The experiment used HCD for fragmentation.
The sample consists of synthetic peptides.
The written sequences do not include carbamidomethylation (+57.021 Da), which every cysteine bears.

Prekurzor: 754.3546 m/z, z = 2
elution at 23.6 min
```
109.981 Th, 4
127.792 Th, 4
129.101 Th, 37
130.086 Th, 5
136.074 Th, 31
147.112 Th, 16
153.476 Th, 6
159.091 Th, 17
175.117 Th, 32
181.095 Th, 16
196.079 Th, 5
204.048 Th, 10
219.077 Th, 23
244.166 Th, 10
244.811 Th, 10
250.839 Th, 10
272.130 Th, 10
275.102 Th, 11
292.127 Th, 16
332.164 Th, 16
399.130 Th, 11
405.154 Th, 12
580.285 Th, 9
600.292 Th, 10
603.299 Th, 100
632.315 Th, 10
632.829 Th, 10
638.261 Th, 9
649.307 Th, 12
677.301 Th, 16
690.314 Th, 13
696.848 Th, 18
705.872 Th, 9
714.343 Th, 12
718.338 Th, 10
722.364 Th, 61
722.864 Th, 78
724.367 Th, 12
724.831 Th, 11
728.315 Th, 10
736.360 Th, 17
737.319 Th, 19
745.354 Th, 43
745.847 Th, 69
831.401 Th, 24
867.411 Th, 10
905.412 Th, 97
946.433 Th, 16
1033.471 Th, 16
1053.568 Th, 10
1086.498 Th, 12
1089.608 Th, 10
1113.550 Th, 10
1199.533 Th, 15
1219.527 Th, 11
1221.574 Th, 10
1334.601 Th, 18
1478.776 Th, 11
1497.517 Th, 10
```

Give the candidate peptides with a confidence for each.
YQNRDIDQWNR (confidence 0.99)

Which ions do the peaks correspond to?
  136.074 imm. Y
  159.091 imm. W
  175.117 y1
  272.130 y2-NH3
  275.102 b2-NH3
  292.127 b2
  600.292 y9-NH3++
  603.299 y4
  649.307 a5
  677.301 b5
  718.338 y5
  745.354 precursor-H2O++
  745.847 precursor-NH3++
  831.401 y6
  905.412 b7
  946.433 y7
  1033.471 b8
  1199.533 y9-NH3
  1219.527 b9

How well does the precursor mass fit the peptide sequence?
Compared with the calculated m/z (754.3555), the error amounts to -1.2 ppm.

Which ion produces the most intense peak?
The signal at m/z 603.299 corresponds to y4, namely the last 4 residues (QWNR), charge 1+.

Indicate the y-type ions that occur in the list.
y1, y4, y5, y6 and y7.